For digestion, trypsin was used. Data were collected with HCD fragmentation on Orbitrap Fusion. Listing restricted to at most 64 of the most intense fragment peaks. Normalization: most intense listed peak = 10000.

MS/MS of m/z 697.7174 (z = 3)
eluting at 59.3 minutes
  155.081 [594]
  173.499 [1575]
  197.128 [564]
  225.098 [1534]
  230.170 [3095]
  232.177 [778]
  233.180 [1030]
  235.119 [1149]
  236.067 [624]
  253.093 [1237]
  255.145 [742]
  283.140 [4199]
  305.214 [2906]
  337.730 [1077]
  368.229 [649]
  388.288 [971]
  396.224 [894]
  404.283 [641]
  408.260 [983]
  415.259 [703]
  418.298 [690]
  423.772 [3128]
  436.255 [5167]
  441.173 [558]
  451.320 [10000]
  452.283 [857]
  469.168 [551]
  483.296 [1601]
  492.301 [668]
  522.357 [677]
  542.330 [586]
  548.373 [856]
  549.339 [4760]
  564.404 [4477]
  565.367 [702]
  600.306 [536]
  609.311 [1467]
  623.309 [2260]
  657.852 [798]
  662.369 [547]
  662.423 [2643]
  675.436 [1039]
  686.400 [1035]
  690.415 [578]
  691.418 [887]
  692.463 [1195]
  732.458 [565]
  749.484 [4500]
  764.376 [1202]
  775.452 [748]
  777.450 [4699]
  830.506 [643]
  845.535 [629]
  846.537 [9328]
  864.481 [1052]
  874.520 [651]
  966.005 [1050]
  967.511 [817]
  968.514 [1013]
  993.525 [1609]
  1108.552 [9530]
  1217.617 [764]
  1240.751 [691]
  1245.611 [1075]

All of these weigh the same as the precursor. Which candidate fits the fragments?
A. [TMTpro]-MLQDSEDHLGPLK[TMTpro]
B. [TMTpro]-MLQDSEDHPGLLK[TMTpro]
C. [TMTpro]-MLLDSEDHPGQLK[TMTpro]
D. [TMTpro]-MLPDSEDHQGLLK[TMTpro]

Option C: [TMTpro]-MLLDSEDHPGQLK[TMTpro]. Matched b and y ions per candidate: 6 for A, 6 for B, 18 for C and 5 for D.

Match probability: 0.99
Fragment ions:
ion	m/z
y1	451.320
y2	564.404
y3	692.463
y4	749.484
y5	846.537
y5(2+)	423.772
y6(2+)	492.301
y9(2+)	657.852
b1	436.255
b2	549.339
b3	662.423
b4	777.450
b5	864.481
b6	993.525
b7	1108.552
b8	1245.611
b8(2+)	623.309
b11(2+)	764.376
y3-NH3	675.436
y4-NH3	732.458
y5-NH3(2+)	415.259
a1	408.260
a8	1217.617
internal PG	155.081
internal DH-CO	225.098
internal HP	235.119
internal DH	253.093
internal PGQ	283.140
internal PGQL	396.224
internal SEDH	469.168
whole tag	305.214